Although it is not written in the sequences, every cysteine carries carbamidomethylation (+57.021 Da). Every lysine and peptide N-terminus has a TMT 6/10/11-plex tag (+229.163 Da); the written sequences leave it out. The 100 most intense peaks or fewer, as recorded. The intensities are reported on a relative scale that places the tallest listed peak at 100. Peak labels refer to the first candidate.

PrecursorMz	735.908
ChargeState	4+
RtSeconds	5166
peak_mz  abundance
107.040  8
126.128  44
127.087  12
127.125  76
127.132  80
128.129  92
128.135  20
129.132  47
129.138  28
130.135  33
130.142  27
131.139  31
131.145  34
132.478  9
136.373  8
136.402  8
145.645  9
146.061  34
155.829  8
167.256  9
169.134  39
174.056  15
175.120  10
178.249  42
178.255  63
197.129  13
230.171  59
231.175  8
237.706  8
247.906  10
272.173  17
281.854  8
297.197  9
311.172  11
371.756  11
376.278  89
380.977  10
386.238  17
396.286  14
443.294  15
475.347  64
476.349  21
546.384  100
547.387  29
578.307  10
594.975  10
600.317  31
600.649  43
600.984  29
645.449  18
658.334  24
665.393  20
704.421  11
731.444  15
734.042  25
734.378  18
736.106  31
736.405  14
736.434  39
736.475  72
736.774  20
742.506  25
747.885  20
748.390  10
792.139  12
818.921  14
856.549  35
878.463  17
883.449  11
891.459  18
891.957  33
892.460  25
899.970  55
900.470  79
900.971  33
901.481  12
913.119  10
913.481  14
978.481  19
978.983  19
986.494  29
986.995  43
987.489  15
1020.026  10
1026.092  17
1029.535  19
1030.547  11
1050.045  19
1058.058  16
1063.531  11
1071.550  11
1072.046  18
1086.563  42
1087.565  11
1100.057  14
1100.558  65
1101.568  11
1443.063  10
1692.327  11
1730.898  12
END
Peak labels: y1 at 376.278; y2 at 475.347; y3 at 546.384; y4 at 645.449; y5 at 742.506; y5²⁺ at 371.756; y7 at 856.549; b2 at 443.294; b15²⁺ at 891.459; b16²⁺ at 986.494; b18²⁺ at 1071.550; b19²⁺ at 1100.057; int(GGPV) at 311.172; whole tag at 230.171; reporter ion at 126.128; reporter ion at 127.125; reporter ion at 127.132; reporter ion at 128.129; reporter ion at 128.135; reporter ion at 129.132; reporter ion at 129.138; reporter ion at 130.135; reporter ion at 130.142; reporter ion at 131.139; reporter ion at 131.145; whole tag 13C at 231.175; y2 13C at 476.349; y3 13C at 547.387; b15²⁺ 13C at 891.957; b15²⁺ 13C2 at 892.460; b16²⁺ 13C at 986.995; b16²⁺ 13C2 at 987.489; b18²⁺ 13C at 1072.046
ID: GRPASTPEEAREAAEW[+3.9949]IGGPVAVK
Confidence: low
Runners-up: none in contention
Observed mass: 2939.603 Da

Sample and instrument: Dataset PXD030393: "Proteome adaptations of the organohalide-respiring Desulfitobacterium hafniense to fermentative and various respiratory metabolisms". Source organism: Desulfitobacterium hafniense DCB-2. Recorded for this sample: strain: DCB-2; material: cells; extract: OFF-Gel peptide fraction; fraction: 03. Proteolysis: trypsin. Spectra were acquired by HCD fragmentation; the instrument was Orbitrap Fusion Lumos.